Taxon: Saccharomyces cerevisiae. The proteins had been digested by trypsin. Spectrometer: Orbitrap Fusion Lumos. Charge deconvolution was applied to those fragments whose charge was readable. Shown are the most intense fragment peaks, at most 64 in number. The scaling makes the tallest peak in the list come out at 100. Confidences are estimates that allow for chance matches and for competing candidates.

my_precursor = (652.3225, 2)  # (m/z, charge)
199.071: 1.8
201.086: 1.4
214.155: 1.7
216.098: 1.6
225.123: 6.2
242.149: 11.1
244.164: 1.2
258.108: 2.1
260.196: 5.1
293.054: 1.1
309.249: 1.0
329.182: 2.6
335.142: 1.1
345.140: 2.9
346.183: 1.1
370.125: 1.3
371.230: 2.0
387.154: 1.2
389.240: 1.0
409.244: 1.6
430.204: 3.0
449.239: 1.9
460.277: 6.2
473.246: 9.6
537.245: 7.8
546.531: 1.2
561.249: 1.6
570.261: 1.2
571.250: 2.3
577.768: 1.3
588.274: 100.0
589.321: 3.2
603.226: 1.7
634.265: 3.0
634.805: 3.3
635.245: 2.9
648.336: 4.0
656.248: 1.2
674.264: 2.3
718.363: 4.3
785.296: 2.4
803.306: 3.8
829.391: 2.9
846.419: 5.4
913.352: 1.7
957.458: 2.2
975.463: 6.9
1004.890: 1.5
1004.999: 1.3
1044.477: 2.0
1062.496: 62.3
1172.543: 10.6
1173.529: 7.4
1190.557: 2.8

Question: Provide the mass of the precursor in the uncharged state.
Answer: M = (m/z − 1.00728) × 2 = 1302.630 Da.

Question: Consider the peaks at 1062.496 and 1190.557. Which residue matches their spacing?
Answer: With a residue mass of 128.059, glutamine (Q) matches the gap of 128.061.

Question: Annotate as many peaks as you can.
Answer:
y2 +LK	260.196
y3 +E	389.240
y4 +A	460.277
y5 +E	589.321
y6 +E	718.363
y7 +Q	846.419
y8 +E	975.463
y9 +S	1062.496
y10 +Q	1190.557
b2 +IQ	242.149
b3 +S	329.182
y3-H2O	371.230
y7-NH3	829.391
y8-H2O	957.458
y9-H2O	1044.477
y10-H2O	1172.543
y10-NH3	1173.529
b2-NH3	225.123
a2	214.155
int EA	201.086
int QS	216.098
int EQ	258.108
int QSE	345.140
int EQE	387.154

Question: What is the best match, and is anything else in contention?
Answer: IQSEQEEAELK [99%]